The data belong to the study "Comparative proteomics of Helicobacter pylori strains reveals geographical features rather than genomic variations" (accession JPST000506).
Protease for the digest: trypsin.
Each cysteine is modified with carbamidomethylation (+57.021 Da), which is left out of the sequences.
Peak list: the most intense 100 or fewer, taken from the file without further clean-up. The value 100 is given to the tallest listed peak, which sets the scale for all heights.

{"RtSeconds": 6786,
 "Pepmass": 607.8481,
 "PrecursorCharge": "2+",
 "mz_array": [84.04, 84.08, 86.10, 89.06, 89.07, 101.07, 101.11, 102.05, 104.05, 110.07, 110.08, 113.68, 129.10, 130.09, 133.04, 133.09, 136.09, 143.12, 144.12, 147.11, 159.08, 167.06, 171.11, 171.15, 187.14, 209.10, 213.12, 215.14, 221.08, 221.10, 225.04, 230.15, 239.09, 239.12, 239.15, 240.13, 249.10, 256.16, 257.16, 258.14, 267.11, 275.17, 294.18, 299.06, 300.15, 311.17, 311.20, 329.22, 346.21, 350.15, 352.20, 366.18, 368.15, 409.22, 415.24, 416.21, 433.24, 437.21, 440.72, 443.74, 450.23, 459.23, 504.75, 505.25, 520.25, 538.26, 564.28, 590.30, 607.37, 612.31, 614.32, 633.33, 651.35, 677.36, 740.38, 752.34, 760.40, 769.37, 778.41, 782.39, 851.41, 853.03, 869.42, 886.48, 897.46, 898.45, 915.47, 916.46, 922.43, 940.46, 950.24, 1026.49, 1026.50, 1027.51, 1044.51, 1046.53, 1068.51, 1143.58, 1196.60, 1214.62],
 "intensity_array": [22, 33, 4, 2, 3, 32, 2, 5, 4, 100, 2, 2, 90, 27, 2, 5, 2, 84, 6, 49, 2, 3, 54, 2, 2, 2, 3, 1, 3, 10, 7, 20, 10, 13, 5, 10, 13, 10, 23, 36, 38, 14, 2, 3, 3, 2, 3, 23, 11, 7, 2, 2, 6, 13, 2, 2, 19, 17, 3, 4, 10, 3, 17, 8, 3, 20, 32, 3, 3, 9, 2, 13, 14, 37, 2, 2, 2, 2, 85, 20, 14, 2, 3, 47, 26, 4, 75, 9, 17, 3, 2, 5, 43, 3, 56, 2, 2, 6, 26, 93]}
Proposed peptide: TKVPYTHLQK - very likely
Calculated mass: 1213.6819 Da
Mass error: -0.2 ppm
Bond coverage: 4 of 9
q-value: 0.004
Species: Helicobacter pylori
Observed mass: 1213.682 Da
Order not shown by the fragments: T1-K2, P4-L8
Labelled peaks: 84.04 is imm Q-NH3, 84.08 is imm K-NH3, 86.10 is imm L/I, 101.07 is imm Q, 101.11 is imm K, 110.07 is imm H, 129.10 is y1-H2O, 130.09 is y1-NH3, 147.11 is y1, 213.12 is b2-NH3, 230.15 is b2, 257.16 is y2-H2O, 258.14 is y2-NH3, 275.17 is y2, 311.20 is b3-H2O, 329.22 is b3, 352.20 is THL internal, 443.74 is y7++, 886.48 is y7